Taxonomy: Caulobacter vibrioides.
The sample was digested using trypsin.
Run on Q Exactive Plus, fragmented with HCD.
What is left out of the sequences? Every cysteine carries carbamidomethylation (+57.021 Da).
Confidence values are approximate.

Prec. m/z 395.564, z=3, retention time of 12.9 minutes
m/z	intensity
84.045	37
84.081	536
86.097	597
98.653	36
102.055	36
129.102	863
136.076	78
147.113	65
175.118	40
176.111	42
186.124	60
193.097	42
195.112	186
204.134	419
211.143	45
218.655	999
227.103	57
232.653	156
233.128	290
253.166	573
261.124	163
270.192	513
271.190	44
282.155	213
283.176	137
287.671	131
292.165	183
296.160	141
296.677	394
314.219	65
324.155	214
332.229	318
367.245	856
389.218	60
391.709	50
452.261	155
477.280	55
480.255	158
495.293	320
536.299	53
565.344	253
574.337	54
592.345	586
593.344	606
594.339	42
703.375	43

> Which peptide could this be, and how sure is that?
IRPPEPYKGK (prob. 99%)

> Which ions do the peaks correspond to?
E-H2O immonium at 84.045, K-NH3 immonium at 84.081, L/I immonium at 86.097, E immonium at 102.055, y1-H2O at 129.102, Y immonium at 136.076, y1 at 147.113, b3-H2O++ at 175.118, y2-H2O at 186.124, internal PP at 195.112, y2 at 204.134, internal PE at 227.103, b4++ at 232.653, internal PY-CO at 233.128, b2-NH3 at 253.166, internal PY at 261.124, b2 at 270.192, internal YK at 292.165, y5++ at 296.677, y3-H2O at 314.219, internal PPE at 324.155, y3 at 332.229, b3 at 367.245, internal PYK at 389.218, y4-H2O at 477.280, internal RPPE at 480.255, y4 at 495.293, y9++ at 536.299, a5 at 565.344, y5 at 592.345, b5 at 593.344, y6-H2O at 703.375

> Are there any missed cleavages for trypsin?
1 skipped, after K8.